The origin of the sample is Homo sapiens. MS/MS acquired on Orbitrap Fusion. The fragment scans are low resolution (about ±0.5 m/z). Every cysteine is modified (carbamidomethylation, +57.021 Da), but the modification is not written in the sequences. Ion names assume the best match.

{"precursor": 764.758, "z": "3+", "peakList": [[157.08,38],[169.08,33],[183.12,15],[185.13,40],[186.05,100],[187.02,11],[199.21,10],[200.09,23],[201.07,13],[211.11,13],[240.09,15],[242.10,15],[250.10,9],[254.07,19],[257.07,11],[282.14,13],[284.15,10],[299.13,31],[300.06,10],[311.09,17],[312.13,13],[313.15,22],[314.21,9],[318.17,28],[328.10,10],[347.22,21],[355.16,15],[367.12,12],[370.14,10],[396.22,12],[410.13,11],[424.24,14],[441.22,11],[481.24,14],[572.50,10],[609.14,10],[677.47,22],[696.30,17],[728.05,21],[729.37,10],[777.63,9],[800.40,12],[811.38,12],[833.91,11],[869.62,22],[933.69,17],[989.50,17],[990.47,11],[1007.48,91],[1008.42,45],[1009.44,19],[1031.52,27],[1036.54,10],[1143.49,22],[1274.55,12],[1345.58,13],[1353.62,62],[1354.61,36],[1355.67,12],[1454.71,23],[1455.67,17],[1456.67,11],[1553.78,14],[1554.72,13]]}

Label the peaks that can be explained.
318.17: y2 +YK[+8.0142]; 481.24: y3 +Y; 696.30: y5 +NT; 811.38: y6 +D; 1007.48: y8 +PV; 1143.49: y9 +K[+8.0142]; 572.50: y9++; 1353.62: y11 +PL; 677.47: y11++; 1454.71: y12 +T; 728.05: y12++; 1553.78: y13 +V; 777.63: y13++; 833.91: y14++ +I; 869.62: y15++ +A; 933.69: y16++ +Q; 186.05: b2 +AN; 299.13: b3 +L; 1036.54: b10; 169.08: b2-NH3; 282.14: b3-NH3; 410.13: b4-NH3; 1008.42: y8 M+1; 1354.61: y11 M+1; 1455.67: y12 M+1; 1554.72: y13 M+1

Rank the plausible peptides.
ANLQQAIVTPLK[+8.0142]PVDNTYYK[+8.0142] (0.99)

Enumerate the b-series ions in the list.
b2, b3 and b10.

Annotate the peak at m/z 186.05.
Assignment for m/z 186.05: b2, i.e. the first 2 residues (AN), charge 1+.